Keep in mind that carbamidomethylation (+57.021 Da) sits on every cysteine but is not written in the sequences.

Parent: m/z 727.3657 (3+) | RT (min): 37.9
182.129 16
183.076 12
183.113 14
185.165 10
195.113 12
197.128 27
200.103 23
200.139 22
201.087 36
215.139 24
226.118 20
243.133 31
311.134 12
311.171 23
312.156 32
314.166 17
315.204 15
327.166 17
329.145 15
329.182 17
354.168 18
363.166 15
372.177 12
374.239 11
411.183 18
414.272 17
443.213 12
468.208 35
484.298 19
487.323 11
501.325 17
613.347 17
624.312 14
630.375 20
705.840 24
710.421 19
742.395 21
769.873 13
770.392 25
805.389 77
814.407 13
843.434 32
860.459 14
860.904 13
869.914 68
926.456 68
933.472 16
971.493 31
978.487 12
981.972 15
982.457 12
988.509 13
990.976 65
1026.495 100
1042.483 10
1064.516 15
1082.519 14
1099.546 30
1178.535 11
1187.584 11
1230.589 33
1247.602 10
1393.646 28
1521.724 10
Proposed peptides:
1) KAELEAQYMQQTEEAVRR	0.99
Modified residues: none
Elemental formula: C91H150N28O32S
Explained intensity: 76%
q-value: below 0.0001
Protein's organism: Leishmania mexicana
Residues the ladder does not order: T12-E13, A15-R18
Fragment annotation: y17^2+ 1026.495, y13^2+ 805.389, y15^2+ 926.456, y14^2+ 869.914, y16^2+ 990.976, int AE 201.087, y10-NH3 1230.589, b3-NH3 312.156, y7-NH3 843.434, y8-NH3 971.493, int EL 243.133, y9-NH3 1099.546, y11-NH3 1393.646, int EL-CO 215.139, y11^2+ 705.840, int AQ 200.103, b3-H2O 311.171, b2 200.139, y5 630.375, y4-NH3 484.298, int ELE-H2O 354.168, y4 501.325, y5-NH3 613.347, b3 329.182, b8 933.472, b2-H2O 182.129, y16-H2O^2+ 981.972, int AQY 363.166, b9 1064.516, int EAQ 329.145, b2-NH3 183.113, y7 860.459, y10^2+ 624.312, y8 988.509, y12^2+ 769.873, y14-H2O^2+ 860.904, int AELE 443.213, y16-NH3^2+ 982.457, int ELE 372.177, int EAQ-H2O 311.134, int AE-H2O 183.076, y12-NH3 1521.724

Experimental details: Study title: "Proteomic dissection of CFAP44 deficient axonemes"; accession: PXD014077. The sample is from Leishmania mexicana MHOM/GT/2001/U1103. Recorded for this sample: strain: MHOM/GT/2001/U1103 Cas9 T7; material: flagellar skeletons (axonemes) of promastigotes; genotype: parental (Cas9 T7); extract: detergent- and salt-insoluble flagellar skeleton fraction. Digestion enzyme: trypsin. Peptides were fragmented with HCD and the spectra were recorded on Q Exactive.